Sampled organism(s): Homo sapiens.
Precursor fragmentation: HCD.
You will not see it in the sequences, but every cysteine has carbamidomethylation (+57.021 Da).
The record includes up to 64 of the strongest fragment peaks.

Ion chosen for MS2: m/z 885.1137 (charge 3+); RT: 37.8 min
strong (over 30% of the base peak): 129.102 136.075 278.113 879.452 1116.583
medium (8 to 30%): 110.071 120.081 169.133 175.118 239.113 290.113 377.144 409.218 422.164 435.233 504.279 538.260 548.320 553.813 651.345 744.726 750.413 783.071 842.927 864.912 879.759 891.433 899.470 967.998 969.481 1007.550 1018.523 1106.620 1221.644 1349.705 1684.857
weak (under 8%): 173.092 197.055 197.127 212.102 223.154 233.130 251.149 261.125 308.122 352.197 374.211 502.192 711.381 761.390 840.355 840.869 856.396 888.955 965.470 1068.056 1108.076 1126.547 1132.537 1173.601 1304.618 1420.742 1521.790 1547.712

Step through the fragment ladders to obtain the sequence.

The neutral mass is 2652.319 Da for the 3+ precursor at m/z 885.1137.

We read the y series from the C-terminus, starting from water plus a proton (19.018):
y1 175.118: +156.100 = R
y3 409.218: +234.100 = maybe A + Y, or F + S, or H + P; order not shown
y4 538.260: +129.042 = E
y5 651.345: +113.085 = L/I
y6 750.413: +99.068 = V
y7 879.452: +129.039 = E
y8 1007.550: +128.098 = K
y9 1106.620: +99.070 = V
y10 1221.644: +115.024 = D
y11 1349.705: +128.061 = Q
y12 1420.742: +71.037 = A
y13 1521.790: +101.048 = T
y14 1684.857: +163.067 = Y
Going from the last y ion to the whole peptide (MH+): 968.47 = a gap, not read here

b-ion series, N-terminus onward, starting at 1.007 (a proton):
b ion 308.122: +307.115 = maybe C(+57.02) + F; order not shown
b ion 422.164: +114.042 = N
b ion 856.396: +434.232 = a gap, not read here
b ion 969.481: +113.085 = L/I
b ion 1132.537: +163.056 = Y
b ion 1304.618: +172.081 = maybe A + T; order not shown
b ion 1547.712: +243.094 = maybe D + Q, or E + N, or G + W; order not shown

Putting the steps together: <307.115>N<434.232>LYTAQDVKEVLE<234.100>R. This is not a full sequence. L = Leu or Ile.

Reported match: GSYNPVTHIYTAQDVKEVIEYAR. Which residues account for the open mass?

GSY accounts for the 307.115 gap (calc. 307.117).
PVTH accounts for the 434.232 gap (calc. 434.228).
YA accounts for the 234.100 gap (calc. 234.100).
The peptide's calculated mass is 2652.318 Da.

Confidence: 99%
Assigned peaks:
  136.08 imm. Y
  879.45 y7
  1116.58 y19++
  278.11 YN internal
  290.11 b3-H2O
  1007.55 y8
  651.35 y5
  750.41 y6
  1018.52 y17++
  968.00 y16++
  175.12 y1
  504.28 y8++
  1684.86 y14
  842.93 y14++
  409.22 y3
  538.26 y4
  110.07 imm. H
  553.81 y9++
  169.13 PV-CO internal
  899.47 y15++
  1106.62 y9
  435.23 PVTH internal
  1221.64 y10
  548.32 PVTHI internal
  422.16 b4
  969.48 b9
  239.11 TH internal
  1349.71 y11
  711.38 PVTHIY internal
  1521.79 y13
  1420.74 y12
  352.20 THI internal
  308.12 b3
  197.13 PV internal
  1132.54 b10
  1547.71 b14
  212.10 NP internal
  223.15 HI-CO internal
  502.19 b5-NH3
  173.09 TA internal
  1304.62 b12
  761.39 y13++
  1173.60 y20++
  251.15 HI internal
  1068.06 y18++
  856.40 b8
  261.13 y4-NH3++
  1108.08 y19-NH3++